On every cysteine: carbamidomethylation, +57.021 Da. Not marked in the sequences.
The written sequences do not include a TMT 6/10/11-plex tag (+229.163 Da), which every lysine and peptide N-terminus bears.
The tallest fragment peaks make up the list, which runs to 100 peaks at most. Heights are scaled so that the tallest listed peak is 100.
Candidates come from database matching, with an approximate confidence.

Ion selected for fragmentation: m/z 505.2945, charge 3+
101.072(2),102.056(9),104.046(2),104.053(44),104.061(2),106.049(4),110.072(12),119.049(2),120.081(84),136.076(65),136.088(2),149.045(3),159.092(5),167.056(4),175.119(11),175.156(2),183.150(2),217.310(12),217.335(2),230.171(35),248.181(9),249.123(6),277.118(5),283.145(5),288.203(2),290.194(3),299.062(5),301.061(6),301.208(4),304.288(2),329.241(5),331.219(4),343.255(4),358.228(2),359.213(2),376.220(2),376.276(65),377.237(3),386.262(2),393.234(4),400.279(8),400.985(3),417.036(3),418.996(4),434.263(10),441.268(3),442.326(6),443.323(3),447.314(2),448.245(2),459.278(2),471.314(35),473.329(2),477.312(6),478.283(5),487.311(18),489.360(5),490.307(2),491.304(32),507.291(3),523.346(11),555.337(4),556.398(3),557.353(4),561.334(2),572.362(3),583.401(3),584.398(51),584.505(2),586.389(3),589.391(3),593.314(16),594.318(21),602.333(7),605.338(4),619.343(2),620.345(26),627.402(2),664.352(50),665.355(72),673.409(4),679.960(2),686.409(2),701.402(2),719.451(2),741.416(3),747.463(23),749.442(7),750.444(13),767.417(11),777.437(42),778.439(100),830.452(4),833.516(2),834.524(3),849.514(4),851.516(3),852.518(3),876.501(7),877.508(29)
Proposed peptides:
1) AVALYFEDK, probability 99%
Modifications: only the fixed ones
Chemical formula: C66[13C]8H114N12[15N]2O19
Theoretical neutral mass: 1512.8594 Da
Bond coverage: 8 of 8
Taxon: Rattus norvegicus
Fragment assignments: y1 +K (376.276), y2 +D (491.304), y3 +E (620.345), y4 +F (767.417), b1 +A (301.208), b2 +V (400.279), b3 +A (471.314), b4 +L (584.398), b5 +Y (747.463), y3-H2O (602.333), a3 (443.323), Imm-E (102.056), Imm-F (120.081), Imm-Y (136.076), cleaved tag (230.171)

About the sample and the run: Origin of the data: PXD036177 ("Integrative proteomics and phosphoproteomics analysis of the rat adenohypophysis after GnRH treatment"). The sample derives from Rattus norvegicus. Sample details: material: adenohypophysis; multiplexed conditions: negative control and GnRH (gonadorelin) treated. Digestion: trypsin. Instrument used: Q Exactive HF. Fragmentation used: HCD.